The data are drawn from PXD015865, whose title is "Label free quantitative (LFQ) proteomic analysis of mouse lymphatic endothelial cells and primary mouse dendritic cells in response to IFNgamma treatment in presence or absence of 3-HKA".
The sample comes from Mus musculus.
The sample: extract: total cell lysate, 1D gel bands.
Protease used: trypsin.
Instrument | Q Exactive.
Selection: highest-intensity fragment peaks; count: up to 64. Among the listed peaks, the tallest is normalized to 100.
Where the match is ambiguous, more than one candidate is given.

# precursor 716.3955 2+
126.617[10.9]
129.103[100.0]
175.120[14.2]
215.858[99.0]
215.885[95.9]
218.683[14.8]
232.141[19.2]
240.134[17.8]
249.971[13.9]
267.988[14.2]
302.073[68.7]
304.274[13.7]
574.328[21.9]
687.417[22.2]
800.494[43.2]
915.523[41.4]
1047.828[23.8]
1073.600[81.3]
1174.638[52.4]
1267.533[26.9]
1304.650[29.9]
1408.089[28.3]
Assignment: KETSADILTQIGR
Est. probability: 0.99
PTMs: none
Elemental formula: C60H106N18O22
Bonds covered: 8 of 12
Order taken from the database: K1-E2, S4-A5, T9-I11
What each peak is:
| m/z | ion |
|---|---|
| 175.12 | y1 |
| 232.14 | y2 |
| 574.33 | y5 |
| 687.42 | y6 |
| 800.49 | y7 |
| 915.52 | y8 |
| 1073.60 | y10 |
| 1174.64 | y11 |
| 240.13 | b2-H2O |